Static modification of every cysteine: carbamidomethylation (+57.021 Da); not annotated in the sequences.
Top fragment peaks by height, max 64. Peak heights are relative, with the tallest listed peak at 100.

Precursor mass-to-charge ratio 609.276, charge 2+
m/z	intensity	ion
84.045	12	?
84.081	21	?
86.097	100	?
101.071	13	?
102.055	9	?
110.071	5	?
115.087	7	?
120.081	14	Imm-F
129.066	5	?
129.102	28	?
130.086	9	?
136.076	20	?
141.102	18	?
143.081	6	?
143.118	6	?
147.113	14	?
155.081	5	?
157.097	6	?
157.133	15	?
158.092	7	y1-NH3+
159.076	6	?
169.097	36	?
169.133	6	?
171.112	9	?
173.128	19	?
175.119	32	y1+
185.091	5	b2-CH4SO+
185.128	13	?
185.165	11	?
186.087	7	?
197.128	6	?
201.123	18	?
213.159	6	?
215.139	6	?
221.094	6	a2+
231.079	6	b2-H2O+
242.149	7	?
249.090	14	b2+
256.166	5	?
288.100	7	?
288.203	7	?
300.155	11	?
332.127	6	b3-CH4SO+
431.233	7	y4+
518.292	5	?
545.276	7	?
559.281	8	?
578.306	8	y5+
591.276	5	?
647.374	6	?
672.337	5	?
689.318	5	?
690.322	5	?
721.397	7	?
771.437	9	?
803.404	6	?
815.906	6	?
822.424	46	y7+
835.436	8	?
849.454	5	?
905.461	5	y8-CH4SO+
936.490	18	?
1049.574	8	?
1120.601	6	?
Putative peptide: M[Oxidation]TM[Oxidation]PFFANAR
Confidence: 0.99
Formula: C53H80N14O15S2; Calculated mass: 1216.5369 Da; Matched intensity: 21%; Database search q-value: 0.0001; Source protein: CbbX AAA lid domain-containing protein (PANT1444_LOCUS16955, A0A7S0F562); Taxon: Phaeocystis antarctica

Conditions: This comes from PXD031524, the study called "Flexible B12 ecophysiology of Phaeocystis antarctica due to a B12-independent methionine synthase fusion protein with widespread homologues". The sample was obtained from Phaeocystis antarctica. Tryptic digests of culture proteins; trap and C18 reverse-phase nano-LC (140 min gradient) on a Q Exactive Orbitrap, data-dependent top-10 MS2, label-free. Enzyme used for proteolysis: trypsin. Source instrument: Q Exactive.